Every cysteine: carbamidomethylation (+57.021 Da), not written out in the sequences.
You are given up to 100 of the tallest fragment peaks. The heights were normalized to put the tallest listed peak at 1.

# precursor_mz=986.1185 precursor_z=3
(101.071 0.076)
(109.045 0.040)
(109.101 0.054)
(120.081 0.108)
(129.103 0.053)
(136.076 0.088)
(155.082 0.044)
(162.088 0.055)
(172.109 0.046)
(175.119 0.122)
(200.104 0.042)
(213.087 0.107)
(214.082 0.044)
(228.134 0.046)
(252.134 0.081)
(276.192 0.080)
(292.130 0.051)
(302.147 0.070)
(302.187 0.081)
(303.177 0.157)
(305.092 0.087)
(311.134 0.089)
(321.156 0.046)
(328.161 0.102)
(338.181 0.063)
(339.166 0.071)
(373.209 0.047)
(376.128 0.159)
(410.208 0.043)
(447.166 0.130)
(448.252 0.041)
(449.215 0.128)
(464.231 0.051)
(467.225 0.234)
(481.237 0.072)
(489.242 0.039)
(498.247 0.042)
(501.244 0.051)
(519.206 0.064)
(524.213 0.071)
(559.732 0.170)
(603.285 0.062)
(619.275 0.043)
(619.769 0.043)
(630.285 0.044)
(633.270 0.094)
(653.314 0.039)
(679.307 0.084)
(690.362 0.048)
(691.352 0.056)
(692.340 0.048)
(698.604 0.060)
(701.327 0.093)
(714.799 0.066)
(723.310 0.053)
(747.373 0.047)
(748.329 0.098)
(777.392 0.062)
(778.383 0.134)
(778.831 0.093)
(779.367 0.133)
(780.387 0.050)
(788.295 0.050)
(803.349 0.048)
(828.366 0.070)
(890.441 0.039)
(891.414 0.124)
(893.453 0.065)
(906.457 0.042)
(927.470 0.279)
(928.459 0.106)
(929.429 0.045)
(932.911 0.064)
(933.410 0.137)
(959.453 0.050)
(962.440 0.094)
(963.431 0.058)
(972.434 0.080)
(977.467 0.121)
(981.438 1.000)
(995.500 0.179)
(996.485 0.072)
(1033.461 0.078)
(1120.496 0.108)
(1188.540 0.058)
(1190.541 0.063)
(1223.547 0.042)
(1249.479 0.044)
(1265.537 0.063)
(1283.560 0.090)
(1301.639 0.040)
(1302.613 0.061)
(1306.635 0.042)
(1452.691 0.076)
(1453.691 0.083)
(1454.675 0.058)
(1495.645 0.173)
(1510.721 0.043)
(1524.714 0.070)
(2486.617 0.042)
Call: QAQVATGGGPGAPPGSQPDYSAAW(+3.99)AEYYR
Certainty: fairly high
PTMs: oxidation to kynurenine on W24; Chemical formula: C130H186N36O44; Precursor error: -2.9 ppm; Cleavages seen: 15 of 28; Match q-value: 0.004; Source protein: Far upstream element-binding protein 2 (KHSRP, Q92945); Position in protein: 655-683
Labelled peaks:
175.119	y1
338.181	y2
501.244	y3
630.285	y4
701.327	y5
891.414	y6
962.440	y7
1033.461	y8
1120.496	y9
1283.560	y10
1495.645	y12
748.329	y12^2
932.911	y16^2
981.438	y17^2
200.104	b2
328.161	b3
995.500	b12
321.156	y2-NH3
1265.537	y10-H2O
633.270	y10-H2O^2
803.349	y13-H2O^2
972.434	y17-H2O^2
311.134	b3-NH3
410.208	b4-NH3
481.237	b5-NH3
906.457	b11-H2O
977.467	b12-H2O
101.071	a1
172.109	a2
252.134	int. PPG
339.166	int. PPGS
467.225	int. PPGSQ
136.076	imm. Y
933.410	y16^2 iso1

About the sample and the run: The sample was obtained from Homo sapiens. Recorded for this sample: material: CD4+ T helper cells (TH0 culture); treatment: UV crosslinking; extract: oligo-dT RNA interactome capture eluate, RNase treated. The proteins underwent trypsin digestion. Spectra were acquired by HCD fragmentation; the instrument was Q Exactive HF.